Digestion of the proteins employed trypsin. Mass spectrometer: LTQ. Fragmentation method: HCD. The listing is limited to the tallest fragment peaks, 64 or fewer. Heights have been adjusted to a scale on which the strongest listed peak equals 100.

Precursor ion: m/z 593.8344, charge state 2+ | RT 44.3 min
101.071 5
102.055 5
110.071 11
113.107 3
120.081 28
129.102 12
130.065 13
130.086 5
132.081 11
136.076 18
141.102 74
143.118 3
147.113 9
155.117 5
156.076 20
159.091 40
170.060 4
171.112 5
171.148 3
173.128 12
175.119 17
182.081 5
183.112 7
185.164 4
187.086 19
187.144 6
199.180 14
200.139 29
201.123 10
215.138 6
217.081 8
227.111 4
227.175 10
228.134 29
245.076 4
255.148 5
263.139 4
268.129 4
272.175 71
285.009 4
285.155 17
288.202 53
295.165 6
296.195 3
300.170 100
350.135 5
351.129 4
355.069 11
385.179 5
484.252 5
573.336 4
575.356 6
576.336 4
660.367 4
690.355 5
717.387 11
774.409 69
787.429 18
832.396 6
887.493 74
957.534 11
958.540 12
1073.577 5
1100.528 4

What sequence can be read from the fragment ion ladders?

Converting the precursor at m/z 593.8344 (2+) to neutral mass gives 1185.654 Da.

y ladder, read from the C-terminal end, beginning with water plus a proton (19.018):
y1 175.119: +156.101 = R
y2 288.202: +113.083 = L/I
y? 573.336: +285.134 = a gap that fits E + R, or V + W (order open)
y? 660.367: +87.031 = S
y? 717.387: +57.020 = G
y? 774.409: +57.022 = G
y? 887.493: +113.084 = L/I
y? 1073.577: +186.084 = W
MH+ exceeds the last y ion by 113.08, corresponding to L/I

Together the steps give LWLGGS(285.134 Da)LR, with each open stretch written as its mass. L = Leu or Ile.

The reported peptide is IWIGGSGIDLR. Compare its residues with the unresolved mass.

285.134: GID, 285.132 by calculation
Peptide mass: 1185.651 Da (calculated).

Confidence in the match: 0.99
Fragment assignments: internal IG-CO = 143.118; imm W = 159.091; internal IG = 171.112; y1 = 175.119; internal IGG = 228.134; a2 = 272.175; y2 = 288.202; b2 = 300.170; y5 = 573.336; y6 = 660.367; y7 = 717.387; y8 = 774.409; y9 = 887.493; y10 = 1073.577